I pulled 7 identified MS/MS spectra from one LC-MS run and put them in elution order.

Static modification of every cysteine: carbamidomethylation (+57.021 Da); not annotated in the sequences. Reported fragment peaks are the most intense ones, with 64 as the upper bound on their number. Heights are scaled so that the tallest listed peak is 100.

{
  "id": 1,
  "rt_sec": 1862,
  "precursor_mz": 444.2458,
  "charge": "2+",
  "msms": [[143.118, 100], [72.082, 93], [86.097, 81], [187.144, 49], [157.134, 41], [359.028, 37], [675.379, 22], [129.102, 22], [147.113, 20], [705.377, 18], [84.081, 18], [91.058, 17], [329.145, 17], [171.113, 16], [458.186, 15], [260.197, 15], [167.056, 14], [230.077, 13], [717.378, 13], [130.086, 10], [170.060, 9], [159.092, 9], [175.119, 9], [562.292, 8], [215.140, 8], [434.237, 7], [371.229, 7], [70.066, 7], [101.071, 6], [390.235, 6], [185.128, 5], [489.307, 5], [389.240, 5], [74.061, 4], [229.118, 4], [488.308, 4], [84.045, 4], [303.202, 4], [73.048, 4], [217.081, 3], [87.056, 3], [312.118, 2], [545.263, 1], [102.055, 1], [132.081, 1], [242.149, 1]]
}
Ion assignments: y1 +K (147.113) | y2 +I (260.197) | y3 +E (389.240) | y4 +V (488.308) | y6 +ND (717.378) | b2 +AV (171.113) | y1-H2O (129.102) | y1-NH3 (130.086) | y3-H2O (371.229) | a2 (143.118) | int. VE (229.118) | int. ND (230.077) | int. VND (329.145) | int. NDVE (458.186) | immonium V (72.082) | immonium E-H2O (84.045) | immonium K-NH3 (84.081) | immonium L/I (86.097) | immonium N (87.056) | immonium E (102.055)
Interpretation: AVNDVEIK
Estimated probability: 99%

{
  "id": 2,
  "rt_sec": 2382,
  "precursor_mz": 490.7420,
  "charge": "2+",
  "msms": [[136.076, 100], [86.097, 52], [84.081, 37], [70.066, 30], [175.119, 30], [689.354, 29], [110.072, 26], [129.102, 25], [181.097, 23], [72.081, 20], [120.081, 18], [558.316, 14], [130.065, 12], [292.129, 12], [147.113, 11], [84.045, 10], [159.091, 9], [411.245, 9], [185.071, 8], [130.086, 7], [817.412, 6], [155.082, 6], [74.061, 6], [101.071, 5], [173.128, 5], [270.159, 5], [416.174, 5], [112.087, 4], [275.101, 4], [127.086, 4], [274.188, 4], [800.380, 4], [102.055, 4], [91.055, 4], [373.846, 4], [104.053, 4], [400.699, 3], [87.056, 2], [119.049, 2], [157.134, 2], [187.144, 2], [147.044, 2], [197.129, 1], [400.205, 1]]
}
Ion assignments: y1 +R (175.119) | y2 +V (274.188) | y3 +H (411.245) | y4 +F (558.316) | y5 +M (689.354) | y6 +Q (817.412) | b2 +YQ (292.129) | y6-NH3 (800.380) | y6-NH3++ (400.699) | b2-NH3 (275.101) | int. MFH (416.174) | immonium V (72.081) | immonium Q-NH3 (84.045) | immonium Q (101.071) | immonium M (104.053) | immonium H (110.072) | immonium R-NH3 (112.087) | immonium F (120.081) | immonium Y (136.076)
Interpretation: YQMFHVR
Estimated probability: 99%

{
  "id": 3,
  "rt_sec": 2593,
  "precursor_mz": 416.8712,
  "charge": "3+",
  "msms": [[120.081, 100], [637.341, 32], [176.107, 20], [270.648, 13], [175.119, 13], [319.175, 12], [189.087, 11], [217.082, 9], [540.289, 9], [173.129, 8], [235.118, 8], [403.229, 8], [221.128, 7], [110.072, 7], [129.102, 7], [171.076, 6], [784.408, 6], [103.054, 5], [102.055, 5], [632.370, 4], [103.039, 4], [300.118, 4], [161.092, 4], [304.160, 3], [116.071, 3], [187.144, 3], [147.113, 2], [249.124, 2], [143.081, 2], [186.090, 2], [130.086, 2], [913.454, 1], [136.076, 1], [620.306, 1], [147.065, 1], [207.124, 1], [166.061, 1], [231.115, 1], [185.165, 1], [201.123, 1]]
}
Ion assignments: y1 +R (175.119) | y2 +E (304.160) | y3 +V (403.229) | y4 +H (540.289) | y4++ (270.648) | y5 +P (637.341) | y5++ (319.175) | y6 +F (784.408) | y7 +E (913.454) | b2 +FT (249.124) | b2-H2O (231.115) | a2 (221.128) | int. TS-CO (161.092) | int. TS-H2O (171.076) | int. TS (189.087) | int. PH-CO (207.124) | int. SE (217.082) | int. PH (235.118) | immonium E (102.055) | immonium H (110.072) | immonium F (120.081)
Interpretation: FTSEFPHVER
Estimated probability: 99%

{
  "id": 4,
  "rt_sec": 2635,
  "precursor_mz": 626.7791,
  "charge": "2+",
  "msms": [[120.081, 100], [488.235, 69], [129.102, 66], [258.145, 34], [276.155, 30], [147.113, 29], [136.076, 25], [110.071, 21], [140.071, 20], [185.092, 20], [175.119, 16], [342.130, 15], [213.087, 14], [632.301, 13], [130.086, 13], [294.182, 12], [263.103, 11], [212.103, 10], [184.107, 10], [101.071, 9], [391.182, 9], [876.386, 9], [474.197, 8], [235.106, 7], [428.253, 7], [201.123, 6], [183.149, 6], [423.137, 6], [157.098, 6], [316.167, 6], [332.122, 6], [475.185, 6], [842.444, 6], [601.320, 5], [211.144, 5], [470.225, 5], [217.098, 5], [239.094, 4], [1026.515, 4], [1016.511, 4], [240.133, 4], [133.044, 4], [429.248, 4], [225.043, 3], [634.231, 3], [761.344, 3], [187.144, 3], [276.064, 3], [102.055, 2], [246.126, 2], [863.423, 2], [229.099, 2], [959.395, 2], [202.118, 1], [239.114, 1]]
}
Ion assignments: y1 +K (147.113) | y2 +E (276.155) | y3 +D (391.182) | y4 +P (488.235) | y5 +L (601.320) | y6 +C (761.344) | y7 +D (876.386) | y1-H2O (129.102) | y1-NH3 (130.086) | y2-H2O (258.145) | y4-H2O (470.225) | b2-H2O (212.103) | b2-NH3 (213.087) | b4-H2O (474.197) | b4-NH3 (475.185) | b5-H2O (634.231) | b8-H2O (959.395) | a1 (101.071) | a2 (202.118) | int. LP-CO (183.149) | int. LP (211.144) | int. FD-CO (235.106) | int. FD (263.103) | int. DC (276.064) | int. PDE (342.130) | immonium E (102.055) | immonium F (120.081) | immonium C(cam) (133.044)
Interpretation: QTFDCLPDEK
Estimated probability: 99%

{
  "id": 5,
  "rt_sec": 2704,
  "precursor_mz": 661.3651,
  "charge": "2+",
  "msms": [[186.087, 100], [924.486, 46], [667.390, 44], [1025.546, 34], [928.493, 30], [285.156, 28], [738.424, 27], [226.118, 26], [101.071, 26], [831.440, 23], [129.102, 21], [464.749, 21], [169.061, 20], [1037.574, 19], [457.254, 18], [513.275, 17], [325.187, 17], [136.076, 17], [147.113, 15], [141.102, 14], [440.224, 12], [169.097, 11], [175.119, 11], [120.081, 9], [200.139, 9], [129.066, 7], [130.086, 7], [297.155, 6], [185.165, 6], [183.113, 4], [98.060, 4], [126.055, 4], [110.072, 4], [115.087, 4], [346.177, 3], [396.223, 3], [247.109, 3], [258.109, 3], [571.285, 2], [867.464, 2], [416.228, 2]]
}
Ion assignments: y1 +R (175.119) | y4 +PAN (457.254) | y6 +PL (667.390) | y7 +A (738.424) | y8 +E (867.464) | y9 +G (924.486) | y10 +I (1037.574) | b2 +GQ (186.087) | b3 +V (285.156) | y4-NH3 (440.224) | b2-NH3 (169.061) | int. AP-CO (141.102) | int. AP (169.097) | int. GEA (258.109) | int. LPAN (396.223) | immonium Q (101.071)
Interpretation: GQVIGEAPLPANR
Estimated probability: 99%

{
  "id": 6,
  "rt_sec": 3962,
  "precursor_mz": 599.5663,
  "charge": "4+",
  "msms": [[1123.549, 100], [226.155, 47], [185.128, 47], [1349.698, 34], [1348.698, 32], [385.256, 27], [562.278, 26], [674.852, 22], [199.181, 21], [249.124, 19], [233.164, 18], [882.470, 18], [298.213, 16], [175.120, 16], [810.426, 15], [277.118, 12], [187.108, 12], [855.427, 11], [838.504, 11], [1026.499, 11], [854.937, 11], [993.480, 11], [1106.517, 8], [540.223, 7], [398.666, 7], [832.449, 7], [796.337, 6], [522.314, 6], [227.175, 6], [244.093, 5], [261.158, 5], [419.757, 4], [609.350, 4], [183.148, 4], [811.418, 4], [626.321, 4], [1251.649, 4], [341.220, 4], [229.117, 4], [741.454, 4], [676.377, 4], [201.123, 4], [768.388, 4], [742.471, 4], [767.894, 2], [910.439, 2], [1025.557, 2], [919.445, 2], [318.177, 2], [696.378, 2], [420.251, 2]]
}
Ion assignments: y1 +R (175.120) | y3 +PI (385.256) | y4 +H (522.314) | y5 +S (609.350) | y6 +S (696.378) | y7 +N (810.426) | y9 +SE (1026.499) | y10 +P (1123.549) | y10++ (562.278) | y11 +K (1251.649) | y11++ (626.321) | y12 +P (1348.698) | y12++ (674.852) | y13++ +W (767.894) | y16++ +ESS (919.445) | b2 +LA (185.128) | b3 +L (298.213) | y10-NH3 (1106.517) | y16-H2O++ (910.439) | b12-H2O++ (676.377) | int. LL-CO (199.181) | int. PK (226.155) | int. LL (227.175) | int. LF-CO (233.164) | int. EN (244.093) | int. FE-CO (249.124) | int. LF (261.158) | int. FE (277.118) | y13++ 13C (768.388) | y12 13C (1349.698)
Interpretation: LALLFESSWPKPSENSSHPIR
Estimated probability: 99%

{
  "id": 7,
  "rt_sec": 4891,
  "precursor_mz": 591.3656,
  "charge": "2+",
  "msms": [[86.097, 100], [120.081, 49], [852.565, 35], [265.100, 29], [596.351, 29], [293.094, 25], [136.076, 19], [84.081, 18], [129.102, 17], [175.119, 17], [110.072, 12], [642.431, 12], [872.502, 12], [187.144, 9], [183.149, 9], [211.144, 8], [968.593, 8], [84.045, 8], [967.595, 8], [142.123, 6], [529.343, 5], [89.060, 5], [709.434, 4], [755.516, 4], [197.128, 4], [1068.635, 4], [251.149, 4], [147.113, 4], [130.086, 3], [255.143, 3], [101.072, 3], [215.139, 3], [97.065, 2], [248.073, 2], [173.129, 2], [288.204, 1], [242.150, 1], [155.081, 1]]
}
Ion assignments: y1 +R (175.119) | y2 +L (288.204) | y4 +QI (529.343) | y5 +L (642.431) | y6 +L (755.516) | y7 +P (852.565) | y8 +D (967.595) | y9 +T (1068.635) | b2 +IT (215.139) | b2-H2O (197.128) | a2 (187.144) | int. PL-CO (183.149) | int. PL (211.144) | int. LQ (242.150) | immonium Q-NH3 (84.045) | immonium L/I (86.097) | immonium Q (101.072) | y8 13C (968.593)
Interpretation: ITDPLLQILR
Estimated probability: 99%

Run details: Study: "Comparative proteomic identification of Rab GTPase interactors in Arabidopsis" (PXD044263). Species of origin: Arabidopsis thaliana. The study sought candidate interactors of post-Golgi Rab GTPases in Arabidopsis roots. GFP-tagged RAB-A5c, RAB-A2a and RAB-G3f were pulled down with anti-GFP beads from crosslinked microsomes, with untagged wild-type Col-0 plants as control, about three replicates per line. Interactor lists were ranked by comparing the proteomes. Conditions of this sample: strain: Col-0; material: roots; treatment: naphthyl acetic acid; dose: 5 µM; time: 3 days after treatment (17 days growth); medium: 0.3x Murashige and Skoog, 1% sucrose, liquid; extract: anti-GFP co-immunoprecipitation of crosslinked microsomes. The digesting enzyme was trypsin. Instrument | Q Exactive.